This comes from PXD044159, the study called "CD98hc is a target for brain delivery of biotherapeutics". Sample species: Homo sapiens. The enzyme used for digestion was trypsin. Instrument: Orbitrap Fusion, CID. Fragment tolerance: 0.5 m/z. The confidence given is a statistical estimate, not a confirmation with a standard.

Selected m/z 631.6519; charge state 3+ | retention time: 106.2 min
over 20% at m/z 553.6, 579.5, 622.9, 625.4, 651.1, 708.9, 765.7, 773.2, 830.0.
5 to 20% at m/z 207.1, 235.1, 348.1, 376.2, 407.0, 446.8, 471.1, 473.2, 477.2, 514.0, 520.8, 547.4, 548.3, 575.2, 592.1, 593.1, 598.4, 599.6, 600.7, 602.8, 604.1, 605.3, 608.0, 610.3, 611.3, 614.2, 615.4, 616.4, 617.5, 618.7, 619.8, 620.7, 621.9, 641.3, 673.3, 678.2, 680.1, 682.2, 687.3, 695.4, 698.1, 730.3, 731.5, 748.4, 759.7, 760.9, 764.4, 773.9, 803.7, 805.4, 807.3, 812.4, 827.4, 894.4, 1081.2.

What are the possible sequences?
AYLEDTC(+57.02)VEWLHK(+229.16)
How sure: high, 99%

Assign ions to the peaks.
{"a2+": 207.1, "b2+": 235.1, "b3+": 348.1, "y1+": 376.2, "y4++": 407.0, "b4+": 477.2, "y6++": 520.8, "y11+++": 553.6, "y9++": 708.9, "b12++": 759.7, "y10++": 773.2, "y4+": 812.4, "y11++": 830.0}

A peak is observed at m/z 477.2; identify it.
m/z 477.2: b4+, the first 4 residues (AYLE), charge 1+.